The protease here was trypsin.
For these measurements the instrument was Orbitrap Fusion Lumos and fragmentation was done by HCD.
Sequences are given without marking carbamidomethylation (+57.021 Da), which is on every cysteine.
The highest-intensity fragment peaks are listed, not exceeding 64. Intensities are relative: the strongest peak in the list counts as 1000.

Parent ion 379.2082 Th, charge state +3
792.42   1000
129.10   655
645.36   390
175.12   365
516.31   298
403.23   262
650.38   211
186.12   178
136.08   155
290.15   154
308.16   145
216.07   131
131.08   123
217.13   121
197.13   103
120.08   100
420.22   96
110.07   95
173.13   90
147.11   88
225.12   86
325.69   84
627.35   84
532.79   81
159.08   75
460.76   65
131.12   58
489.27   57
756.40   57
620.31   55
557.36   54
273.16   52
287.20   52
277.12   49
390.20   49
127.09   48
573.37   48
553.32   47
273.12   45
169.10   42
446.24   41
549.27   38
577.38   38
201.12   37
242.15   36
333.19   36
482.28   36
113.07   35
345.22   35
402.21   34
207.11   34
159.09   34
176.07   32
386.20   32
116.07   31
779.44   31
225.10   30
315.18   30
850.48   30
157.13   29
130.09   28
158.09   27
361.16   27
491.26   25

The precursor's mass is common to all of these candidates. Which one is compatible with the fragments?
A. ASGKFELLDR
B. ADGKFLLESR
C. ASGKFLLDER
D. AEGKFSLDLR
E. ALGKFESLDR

A: ASGKFELLDR. The matched b and y ions number 12 for A, 2 for B, 8 for C, 6 for D and 5 for E.

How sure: almost certain
Fragment assignments: 792.42 [y6+]; 645.36 [y5+]; 175.12 [y1+]; 516.31 [y4+]; 403.23 [y3+]; 186.12 [internal-GK]; 290.15 [y2+]; 131.08 [a2+]; 120.08 [immonium F]; 420.22 [internal-SGKF]; 627.35 [y5-H2O+]; 532.79 [y9++]; 159.08 [b2+]; 460.76 [y7++]; 489.27 [y8++]; 620.31 [b6+]; 273.16 [internal-SGK]; 277.12 [internal-FE]; 390.20 [internal-FEL]; 273.12 [y2-NH3+]; 333.19 [internal-GKF]; 386.20 [y3-NH3+]; 158.09 [y1-NH3+]; 491.26 [b5+]